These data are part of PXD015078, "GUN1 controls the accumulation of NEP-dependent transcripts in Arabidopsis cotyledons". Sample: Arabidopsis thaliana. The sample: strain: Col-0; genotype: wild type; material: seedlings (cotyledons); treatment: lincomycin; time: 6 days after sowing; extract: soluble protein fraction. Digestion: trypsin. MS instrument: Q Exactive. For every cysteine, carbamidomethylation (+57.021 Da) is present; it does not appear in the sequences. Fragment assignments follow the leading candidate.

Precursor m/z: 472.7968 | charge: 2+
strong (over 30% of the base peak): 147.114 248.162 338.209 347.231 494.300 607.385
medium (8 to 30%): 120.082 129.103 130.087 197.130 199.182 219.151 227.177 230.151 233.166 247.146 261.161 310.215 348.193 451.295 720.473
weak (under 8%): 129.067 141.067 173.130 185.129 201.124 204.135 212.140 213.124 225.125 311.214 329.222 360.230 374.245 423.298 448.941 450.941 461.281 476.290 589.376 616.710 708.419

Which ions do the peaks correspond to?
- imm(F), 120.082
- y1-H2O, 129.103
- y1-NH3, 130.087
- y1, 147.114
- VT-CO internal, 173.130
- a2, 197.130
- LL-CO internal, 199.182
- VT internal, 201.124
- FV-CO internal, 219.151
- b2, 225.125
- LL internal, 227.177
- y2-H2O, 230.151
- LF-CO internal, 233.166
- FV internal, 247.146
- y2, 248.162
- LF internal, 261.161
- a3, 310.215
- y3-H2O, 329.222
- b3, 338.209
- y3, 347.231
- FVT internal, 348.193
- LFV internal, 360.230
- LLF internal, 374.245
- a4, 423.298
- b4, 451.295
- LFVT internal, 461.281
- y4-H2O, 476.290
- y4, 494.300
- y5-H2O, 589.376
- y5, 607.385
- y6, 720.473

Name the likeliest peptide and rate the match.
(pyro)-QLLLFVTK
Probability correct: 99%
Other contenders: none found